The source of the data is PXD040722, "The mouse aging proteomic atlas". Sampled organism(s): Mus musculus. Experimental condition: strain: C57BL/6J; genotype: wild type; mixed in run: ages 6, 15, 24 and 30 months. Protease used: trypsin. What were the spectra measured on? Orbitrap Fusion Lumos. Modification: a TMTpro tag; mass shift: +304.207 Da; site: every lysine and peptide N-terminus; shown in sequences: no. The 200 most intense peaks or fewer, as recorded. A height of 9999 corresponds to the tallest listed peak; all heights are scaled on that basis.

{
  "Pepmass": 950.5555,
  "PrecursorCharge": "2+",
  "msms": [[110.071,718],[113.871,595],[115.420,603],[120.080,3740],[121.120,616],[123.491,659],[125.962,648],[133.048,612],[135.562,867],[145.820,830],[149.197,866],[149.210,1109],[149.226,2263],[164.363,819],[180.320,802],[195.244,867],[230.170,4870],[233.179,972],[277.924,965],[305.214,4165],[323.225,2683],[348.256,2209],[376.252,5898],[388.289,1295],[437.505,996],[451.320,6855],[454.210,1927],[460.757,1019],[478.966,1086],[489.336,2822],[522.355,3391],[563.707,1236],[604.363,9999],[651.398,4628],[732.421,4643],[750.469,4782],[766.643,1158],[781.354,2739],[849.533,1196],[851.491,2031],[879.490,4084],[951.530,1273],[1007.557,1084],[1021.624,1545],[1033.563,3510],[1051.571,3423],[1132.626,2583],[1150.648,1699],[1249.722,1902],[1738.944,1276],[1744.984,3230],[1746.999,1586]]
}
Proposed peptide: ALDQFATVVEAK
Estimated confidence: 99%
Mods: only the fixed ones | Error: +0.1 ppm | Explained intensity: 64% | Protein match: Very long-chain specific acyl-CoA dehydrogenase, mitochondrial (Acadvl, P50544) | Position in protein: 540-551 | Taxon: Mus musculus | Precursor neutral mass: 1899.096 Da
Assigned peaks:
451.320: y1
522.355: y2
651.398: y3
750.469: y4
849.533: y5
1021.624: y7
376.252: b1
489.336: b2
604.363: b3
732.421: b4
879.490: b5
1051.571: b7
1150.648: b8
1249.722: b9
1033.563: b7-H2O
1132.626: b8-H2O
348.256: a1
851.491: a5
120.080: immonium F
305.214: intact tag